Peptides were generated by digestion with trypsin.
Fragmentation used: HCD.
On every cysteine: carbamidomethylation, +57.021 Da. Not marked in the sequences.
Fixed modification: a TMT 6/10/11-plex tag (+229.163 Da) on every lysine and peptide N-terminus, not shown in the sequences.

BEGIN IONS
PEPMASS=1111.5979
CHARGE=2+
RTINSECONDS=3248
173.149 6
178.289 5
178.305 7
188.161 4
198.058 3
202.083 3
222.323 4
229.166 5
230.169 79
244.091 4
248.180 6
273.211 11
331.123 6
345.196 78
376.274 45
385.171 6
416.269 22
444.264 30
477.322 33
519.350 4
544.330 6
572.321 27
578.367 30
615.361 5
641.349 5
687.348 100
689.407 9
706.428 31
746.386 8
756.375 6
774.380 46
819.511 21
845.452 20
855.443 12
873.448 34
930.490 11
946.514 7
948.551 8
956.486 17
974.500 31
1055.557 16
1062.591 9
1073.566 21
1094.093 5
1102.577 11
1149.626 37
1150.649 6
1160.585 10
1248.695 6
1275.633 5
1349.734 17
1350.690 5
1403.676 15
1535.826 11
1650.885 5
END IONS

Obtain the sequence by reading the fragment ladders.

The precursor sits at m/z 1111.5979 with charge 2+, so the neutral mass is 2221.181 Da.

y ladder, starting at 19.018 for water plus a proton, read from the C-terminus:
y1 376.274: +357.256 = K(+229.16)
y2 477.322: +101.048 = T
y3 578.367: +101.045 = T
y4 706.428: +128.061 = Q
y5 819.511: +113.083 = L/I
y6 948.551: +129.040 = E
y7 1062.591: +114.040 = N
y8 1149.626: +87.035 = S
y9 1248.695: +99.069 = V
y10 1349.734: +101.039 = T
Remaining mass between the last y ion and MH+: 872.45 = an unread stretch

The b series goes from the N-terminus, and its starting value is a proton (1.007):
b1 345.196: +344.189 = D with the terminal +229.16
b2 444.264: +99.068 = V
b3 572.321: +128.057 = Q
b4 687.348: +115.027 = D
b5 774.380: +87.032 = S
b6 873.448: +99.068 = V
b7 974.500: +101.052 = T
b8 1073.566: +99.066 = V
b9 1160.585: +87.019 = S
b11 1403.676: +243.091 = possibly D + Q, or E + N, or G + W (order not shown)

Assigned peptide DVQDSVTVSNEIQTTK, theoretical mass 2221.184 Da. These steps cannot tell L from I.

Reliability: 99%
What each peak is:
376.274	y1
477.322	y2
578.367	y3
706.428	y4
819.511	y5
948.551	y6
1062.591	y7
1149.626	y8
1248.695	y9
1349.734	y10
345.196	b1
444.264	b2
572.321	b3
687.348	b4
774.380	b5
873.448	b6
974.500	b7
1073.566	b8
1160.585	b9
1403.676	b11
930.490	y15-18(2+)
756.375	b5-18
855.443	b6-18
956.486	b7-18
1055.557	b8-18
416.269	a2
544.330	a3
746.386	a5
845.452	a6
202.083	int(SN)
244.091	int(QD)
331.123	int(QDS)
230.169	tag ion